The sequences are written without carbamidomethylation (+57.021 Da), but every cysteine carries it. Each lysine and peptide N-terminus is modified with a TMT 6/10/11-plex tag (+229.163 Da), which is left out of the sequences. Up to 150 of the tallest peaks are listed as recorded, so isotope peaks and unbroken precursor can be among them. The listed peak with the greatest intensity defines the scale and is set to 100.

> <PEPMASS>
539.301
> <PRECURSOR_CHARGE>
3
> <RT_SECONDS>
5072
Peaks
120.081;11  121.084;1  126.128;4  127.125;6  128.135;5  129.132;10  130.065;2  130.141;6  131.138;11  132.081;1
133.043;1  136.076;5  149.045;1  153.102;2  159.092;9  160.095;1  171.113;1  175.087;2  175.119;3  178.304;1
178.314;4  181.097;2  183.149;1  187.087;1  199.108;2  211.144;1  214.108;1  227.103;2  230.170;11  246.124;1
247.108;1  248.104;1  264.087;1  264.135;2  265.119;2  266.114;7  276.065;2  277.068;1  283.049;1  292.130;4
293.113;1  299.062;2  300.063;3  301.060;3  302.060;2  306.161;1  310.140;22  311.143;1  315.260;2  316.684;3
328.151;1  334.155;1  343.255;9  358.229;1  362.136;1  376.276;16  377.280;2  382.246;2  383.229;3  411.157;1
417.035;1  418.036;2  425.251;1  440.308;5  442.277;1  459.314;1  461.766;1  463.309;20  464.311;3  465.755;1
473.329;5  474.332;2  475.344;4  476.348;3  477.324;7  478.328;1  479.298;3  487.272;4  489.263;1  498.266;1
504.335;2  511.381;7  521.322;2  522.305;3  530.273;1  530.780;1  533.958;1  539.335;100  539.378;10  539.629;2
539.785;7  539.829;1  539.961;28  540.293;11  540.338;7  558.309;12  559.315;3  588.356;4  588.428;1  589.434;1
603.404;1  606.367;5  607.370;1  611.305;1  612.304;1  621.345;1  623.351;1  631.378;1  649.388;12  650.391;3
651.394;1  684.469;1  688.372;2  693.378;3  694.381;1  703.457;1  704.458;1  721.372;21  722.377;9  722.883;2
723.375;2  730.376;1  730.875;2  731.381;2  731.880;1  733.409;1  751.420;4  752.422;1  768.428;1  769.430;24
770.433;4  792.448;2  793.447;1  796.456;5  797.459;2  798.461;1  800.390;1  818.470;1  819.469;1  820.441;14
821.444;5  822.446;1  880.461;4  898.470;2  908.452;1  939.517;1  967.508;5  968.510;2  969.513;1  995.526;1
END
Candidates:
  QEAYVFWSK, probability 99%
Explained intensity: 37% | Bonds covered: 8 of 8 | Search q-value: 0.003 | Precursor neutral mass: 1614.881 Da | Order not shown by the fragments: none
Interpreted peaks: 120.081 (imm F); 121.084 (imm F+i); 126.128 (reporter ion); 127.125 (reporter ion); 128.135 (reporter ion); 129.132 (reporter ion); 130.141 (reporter ion); 131.138 (reporter ion); 136.076 (imm Y); 159.092 (imm W); 160.095 (imm W+i); 230.170 (tag ion); 316.684 (y(3)-NH3²⁺); 358.229 (b(1)); 376.276 (y(1)); 377.280 (y(1)+i); 463.309 (y(2)); 464.311 (y(2)+i); 487.272 (b(2)); 558.309 (b(3)); 559.315 (b(3)+i); 631.378 (y(3)-H2O); 649.388 (y(3)); 650.391 (y(3)+i); 651.394 (y(3)+2i); 693.378 (a(4)); 694.381 (a(4)+i); 721.372 (b(4)); 722.377 (b(4)+i); 723.375 (b(4)+2i); 792.448 (a(5)); 793.447 (a(5)+i); 796.456 (y(4)); 797.459 (y(4)+i); 798.461 (y(4)+2i); 820.441 (b(5)); 821.444 (b(5)+i); 822.446 (b(5)+2i); 939.517 (a(6)); 967.508 (b(6)); 968.510 (b(6)+i); 969.513 (b(6)+2i)

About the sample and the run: Taxonomy: Arabidopsis thaliana. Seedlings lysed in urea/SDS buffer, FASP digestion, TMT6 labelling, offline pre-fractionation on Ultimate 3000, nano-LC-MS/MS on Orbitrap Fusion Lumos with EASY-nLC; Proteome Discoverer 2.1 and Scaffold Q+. Recorded for this sample: strain: Col-4; material: seedlings; genotype: wild type; medium: half-strength Murashige and Skoog, 1% sucrose, agar; fraction: 5. The digestion used trypsin. Tandem mass spectra were obtained on Orbitrap Fusion Lumos by means of HCD fragmentation.